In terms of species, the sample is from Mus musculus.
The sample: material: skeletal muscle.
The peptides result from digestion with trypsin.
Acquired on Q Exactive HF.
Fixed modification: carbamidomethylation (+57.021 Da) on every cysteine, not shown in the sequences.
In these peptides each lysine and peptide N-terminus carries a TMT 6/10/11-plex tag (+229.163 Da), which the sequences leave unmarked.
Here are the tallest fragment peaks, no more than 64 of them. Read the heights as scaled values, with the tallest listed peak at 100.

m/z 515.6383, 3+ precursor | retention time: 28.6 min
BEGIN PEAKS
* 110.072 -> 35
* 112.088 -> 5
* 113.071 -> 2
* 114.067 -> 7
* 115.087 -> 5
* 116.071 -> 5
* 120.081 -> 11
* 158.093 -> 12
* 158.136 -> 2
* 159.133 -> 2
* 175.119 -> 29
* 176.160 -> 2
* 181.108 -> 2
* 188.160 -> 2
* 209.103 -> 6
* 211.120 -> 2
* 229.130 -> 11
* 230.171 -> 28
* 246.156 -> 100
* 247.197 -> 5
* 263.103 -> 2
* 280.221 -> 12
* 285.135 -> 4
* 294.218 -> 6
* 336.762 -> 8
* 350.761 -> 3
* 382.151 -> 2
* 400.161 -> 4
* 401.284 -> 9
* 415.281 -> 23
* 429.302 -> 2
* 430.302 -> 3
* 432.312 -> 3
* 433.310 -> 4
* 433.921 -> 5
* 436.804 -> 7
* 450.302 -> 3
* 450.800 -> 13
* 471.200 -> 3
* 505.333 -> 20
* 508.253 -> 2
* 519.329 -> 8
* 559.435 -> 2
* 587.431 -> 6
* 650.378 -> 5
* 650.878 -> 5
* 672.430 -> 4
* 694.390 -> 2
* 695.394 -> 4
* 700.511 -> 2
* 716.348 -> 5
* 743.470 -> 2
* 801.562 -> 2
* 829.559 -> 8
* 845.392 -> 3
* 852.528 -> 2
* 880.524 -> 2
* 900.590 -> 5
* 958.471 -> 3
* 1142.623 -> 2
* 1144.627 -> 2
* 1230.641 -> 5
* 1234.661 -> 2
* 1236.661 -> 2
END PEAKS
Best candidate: KIEAHFDAR, 0.99
PTMs: only the fixed ones; Calculated mass: 1543.8877 Da; Matched intensity: 72%; Backbone bonds with an ion: 7 of 8; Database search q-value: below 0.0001
Fragment ions: 175.119 -> y1; 246.156 -> y2; 508.253 -> y4; 716.348 -> y6; 845.392 -> y7; 958.471 -> y8; 587.431 -> b1; 294.218 -> b1^2; 700.511 -> b2; 350.761 -> b2^2; 829.559 -> b3; 415.281 -> b3^2; 900.590 -> b4; 450.800 -> b4^2; 519.329 -> b5^2; 650.378 -> b7^2; 158.093 -> y1-17; 229.130 -> y2-17; 559.435 -> a1; 801.562 -> a3; 181.108 -> int AH-28; 209.103 -> int AH; 263.103 -> int FD; 285.135 -> int HF; 400.161 -> int HFD; 471.200 -> int AHFD; 110.072 -> imm. H; 112.088 -> imm. R-17; 120.081 -> imm. F; 230.171 -> cleaved tag; 650.878 -> b7^2 M+1